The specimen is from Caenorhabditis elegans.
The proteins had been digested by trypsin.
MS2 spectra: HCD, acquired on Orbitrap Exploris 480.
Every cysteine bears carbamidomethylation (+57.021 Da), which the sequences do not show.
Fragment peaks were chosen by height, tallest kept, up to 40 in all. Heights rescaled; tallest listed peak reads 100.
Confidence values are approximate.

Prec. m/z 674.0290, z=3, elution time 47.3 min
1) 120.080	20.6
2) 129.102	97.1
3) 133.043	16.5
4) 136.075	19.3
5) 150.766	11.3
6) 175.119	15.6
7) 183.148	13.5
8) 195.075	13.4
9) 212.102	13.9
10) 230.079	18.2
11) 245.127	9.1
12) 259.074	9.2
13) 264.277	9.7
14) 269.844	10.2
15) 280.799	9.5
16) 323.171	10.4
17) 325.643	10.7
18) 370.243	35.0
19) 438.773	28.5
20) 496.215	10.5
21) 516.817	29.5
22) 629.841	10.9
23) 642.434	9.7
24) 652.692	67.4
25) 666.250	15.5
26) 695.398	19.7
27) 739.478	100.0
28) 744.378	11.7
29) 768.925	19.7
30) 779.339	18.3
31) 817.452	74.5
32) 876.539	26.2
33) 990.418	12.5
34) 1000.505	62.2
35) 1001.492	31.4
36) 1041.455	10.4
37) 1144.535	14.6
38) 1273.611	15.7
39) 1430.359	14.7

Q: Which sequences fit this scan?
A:
1. (pyro)-QM(ox)KPFIEDGVHPQLLIR: confident

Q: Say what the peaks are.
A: [(120.080, "F immonium"), (175.119, "y1"), (195.075, "b2-CH4SO"), (245.127, "internal-PF"), (259.074, "b2"), (323.171, "b3-CH4SO"), (370.243, "y6^2"), (438.773, "y7^2"), (516.817, "y9^2"), (629.841, "y11-H2O^2"), (642.434, "y5"), (652.692, "precursor-CH4SO^3"), (695.398, "y12^2"), (739.478, "y6"), (744.378, "b6"), (768.925, "y13^2"), (817.452, "y14^2"), (876.539, "y7"), (1144.535, "b10")]

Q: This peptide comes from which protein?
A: T-complex protein 1 subunit eta (cct-7, Q9TZS5), residues 107 to 123.